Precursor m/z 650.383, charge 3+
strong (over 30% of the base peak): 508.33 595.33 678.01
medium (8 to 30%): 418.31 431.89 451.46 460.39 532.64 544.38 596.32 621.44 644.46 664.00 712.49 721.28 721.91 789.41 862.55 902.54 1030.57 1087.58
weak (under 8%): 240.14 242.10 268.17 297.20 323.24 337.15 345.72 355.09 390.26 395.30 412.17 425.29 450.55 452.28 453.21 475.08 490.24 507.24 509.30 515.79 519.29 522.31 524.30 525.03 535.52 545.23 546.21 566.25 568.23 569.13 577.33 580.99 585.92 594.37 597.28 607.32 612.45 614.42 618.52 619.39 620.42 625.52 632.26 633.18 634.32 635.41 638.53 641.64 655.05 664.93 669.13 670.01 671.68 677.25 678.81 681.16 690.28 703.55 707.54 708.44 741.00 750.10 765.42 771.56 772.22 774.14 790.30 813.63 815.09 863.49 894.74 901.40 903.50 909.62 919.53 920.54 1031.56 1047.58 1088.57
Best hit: [+304.2071]-NAEAVLQGPGISGK[+304.2071]
Estimated probability: 99%
Calculated mass: 1948.1239 Da; Bonds covered: 9 of 13; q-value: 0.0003; Protein: Protein flightless-1 homolog (Flii, Q5RKI5); Protein positions: 849-862; Measured neutral mass: 1948.127 Da; Order not fixed by the main ion series: N1-E3, P9-G10, G13-K14
Annotation:
431.89 y6^2
451.46 y1 or y7-H2O^2
460.39 y7^2
508.33 y2
509.30 y2+i
524.30 y8^2
544.38 b8^2
577.33 y3-H2O
580.99 y9^2
595.33 y3
596.32 y3+i
619.39 b3
621.44 b10^2 or y10-H2O^2
644.46 precursor-H2O^3
678.01 b11^2
690.28 b4
708.44 y4
712.49 b12-H2O^2
721.28 b12^2 or y12-H2O^2
789.41 b5
790.30 b5+i
862.55 y6
863.49 y6+i
902.54 b6
903.50 b6+i
919.53 y7
920.54 y7+i
1030.57 b7
1031.56 b7+i
1047.58 y8
1087.58 b8
1088.57 b8+i

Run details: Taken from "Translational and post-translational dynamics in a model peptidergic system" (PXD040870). Origin (species): Rattus norvegicus. Digestion: trypsin. Setup: Orbitrap Fusion Lumos, CID. MS2 resolution: low (0.5 m/z tolerance).